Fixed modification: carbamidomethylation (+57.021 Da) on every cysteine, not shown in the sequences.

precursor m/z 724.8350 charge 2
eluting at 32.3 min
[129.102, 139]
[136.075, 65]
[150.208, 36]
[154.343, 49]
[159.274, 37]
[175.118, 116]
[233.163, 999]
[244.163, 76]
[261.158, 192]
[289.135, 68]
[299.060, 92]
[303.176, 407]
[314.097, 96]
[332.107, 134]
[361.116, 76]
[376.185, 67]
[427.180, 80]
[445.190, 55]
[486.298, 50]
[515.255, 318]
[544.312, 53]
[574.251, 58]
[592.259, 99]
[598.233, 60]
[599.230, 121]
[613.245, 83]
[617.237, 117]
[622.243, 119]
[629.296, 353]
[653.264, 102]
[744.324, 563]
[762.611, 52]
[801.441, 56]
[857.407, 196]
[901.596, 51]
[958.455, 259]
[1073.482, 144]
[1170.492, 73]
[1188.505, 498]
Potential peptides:
1. FIDDTIDNPDQR (near certain, 99%)
Modified residues: none
Precursor mass error: -1.7 ppm
Matched intensity: 75%
Backbone bonds with an ion: 9 of 11
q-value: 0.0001
Protein's organism: Mycolicibacterium smegmatis
Order not shown by the fragments: F1-I2, P9-D10
Fragment annotation: 233.163 a2; 744.324 y6; 1188.505 y10; 303.176 y2; 629.296 y5; 515.255 y4; 958.455 y8; 857.407 y7; 261.158 b2; 1073.482 y9; 332.107 DDT internal; 175.118 y1; 592.259 b5; 314.097 DDT-H2O internal; 1170.492 y10-H2O; 376.185 b3; 574.251 b5-H2O; 445.190 IDDT internal

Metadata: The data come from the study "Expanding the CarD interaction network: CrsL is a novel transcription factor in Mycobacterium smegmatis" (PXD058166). Taxonomy: Mycolicibacterium smegmatis. Conditions of this sample: material: cells; genotype: ApeB-FLAG; treatment: anhydrotetracycline induction; dose: 10 ng/mL anhydrotetracycline; time: stationary phase (24 h); medium: Middlebrook 7H9 with 0.2% glycerol and 0.05% Tween 80; extract: anti-FLAG immunoprecipitation eluate. Digestion protease: trypsin. Instrument: Orbitrap Fusion Lumos; fragmentation: HCD.